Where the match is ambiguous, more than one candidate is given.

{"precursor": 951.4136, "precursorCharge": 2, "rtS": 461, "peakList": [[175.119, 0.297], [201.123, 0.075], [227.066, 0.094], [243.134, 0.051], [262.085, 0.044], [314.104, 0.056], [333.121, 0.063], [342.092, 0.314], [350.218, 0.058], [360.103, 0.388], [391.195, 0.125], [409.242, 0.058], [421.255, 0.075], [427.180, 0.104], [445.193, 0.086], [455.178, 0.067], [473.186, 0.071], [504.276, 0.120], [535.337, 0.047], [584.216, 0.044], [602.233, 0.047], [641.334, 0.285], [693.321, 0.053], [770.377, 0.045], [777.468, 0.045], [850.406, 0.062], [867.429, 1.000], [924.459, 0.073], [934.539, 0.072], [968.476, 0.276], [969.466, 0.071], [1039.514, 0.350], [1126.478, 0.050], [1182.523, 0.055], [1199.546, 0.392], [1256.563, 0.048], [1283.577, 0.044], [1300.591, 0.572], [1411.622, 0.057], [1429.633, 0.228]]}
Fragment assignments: y1 +R = 175.12, y3 +TD = 391.20, y4 +L = 504.28, y5 +H = 641.33, y6 +E = 770.38, y7 +P = 867.43, y8 +T = 968.48, y9 +A = 1039.51, y10 +C[Carbamidomethyl] = 1199.55, y11 +T = 1300.59, y12 +E = 1429.63, b3 +EDD = 360.10, b4 +L = 473.19, b5 +E = 602.23, y7-NH3 = 850.41, y10-NH3 = 1182.52, y12-H2O = 1411.62, b2-H2O = 227.07, b3-H2O = 342.09, b4-H2O = 455.18, b5-H2O = 584.22, a4 = 445.19, internal LE = 243.13, internal TC[Carbamidomethyl] = 262.09, internal TC[Carbamidomethyl]A = 333.12, internal PEHLTD = 693.32
Call: EDDLETC[Carbamidomethyl]ATPEHLTDR
Certainty: near certain, 99%
Lower-ranked matches: n/a
Modifications: carbamidomethylation on C7
Formula: C76H120N22O33S
Share of listed intensity explained: 86%
Precursor neutral mass: 1900.813 Da
Order not shown by the fragments: E1-D3, T14-D15

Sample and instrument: The digest was prepared with trypsin. Instrument = Orbitrap Fusion Lumos.